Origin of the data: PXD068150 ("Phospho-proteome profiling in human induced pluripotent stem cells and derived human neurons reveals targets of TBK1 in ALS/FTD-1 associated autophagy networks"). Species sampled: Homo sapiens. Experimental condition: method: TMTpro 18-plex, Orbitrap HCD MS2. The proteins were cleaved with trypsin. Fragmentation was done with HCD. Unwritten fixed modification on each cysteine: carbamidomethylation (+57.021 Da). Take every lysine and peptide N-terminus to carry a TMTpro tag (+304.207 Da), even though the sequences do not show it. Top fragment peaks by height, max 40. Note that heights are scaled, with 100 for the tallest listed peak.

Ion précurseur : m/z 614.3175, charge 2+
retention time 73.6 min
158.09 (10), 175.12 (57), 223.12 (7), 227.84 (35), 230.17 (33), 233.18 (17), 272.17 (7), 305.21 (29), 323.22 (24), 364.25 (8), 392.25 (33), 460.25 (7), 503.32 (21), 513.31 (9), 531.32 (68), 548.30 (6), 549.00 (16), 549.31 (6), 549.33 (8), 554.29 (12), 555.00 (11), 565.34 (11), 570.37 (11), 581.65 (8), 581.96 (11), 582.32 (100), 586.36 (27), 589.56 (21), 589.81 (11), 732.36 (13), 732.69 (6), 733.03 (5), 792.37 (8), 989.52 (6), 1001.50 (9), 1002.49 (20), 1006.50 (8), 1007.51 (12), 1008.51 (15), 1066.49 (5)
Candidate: ATNSM[Oxidation]IDR
Confidence: low, 60%
Observed mass: 1226.620 Da
What each peak is:
158.09 (10) y_1-NH3, 175.12 (57) y_1, 223.12 (7) none, 227.84 (35) none, 230.17 (33) none, 233.18 (17) none, 272.17 (7) none, 305.21 (29) intact tag, 323.22 (24) none, 364.25 (8) none, 392.25 (33) none, 460.25 (7) none, 503.32 (21) none, 513.31 (9) none, 531.32 (68) none, 548.30 (6) none, 549.00 (16) none, 549.31 (6) none, 549.33 (8) none, 554.29 (12) none, 555.00 (11) none, 565.34 (11) none, 570.37 (11) none, 581.65 (8) none, 581.96 (11) none, 582.32 (100) precursor-CH4SO(2+), 586.36 (27) none, 589.56 (21) none, 589.81 (11) none, 732.36 (13) none, 732.69 (6) none, 733.03 (5) none, 792.37 (8) none, 989.52 (6) b_7-CH4SO, 1001.50 (9) none, 1002.49 (20) none, 1006.50 (8) none, 1007.51 (12) none, 1008.51 (15) none, 1066.49 (5) none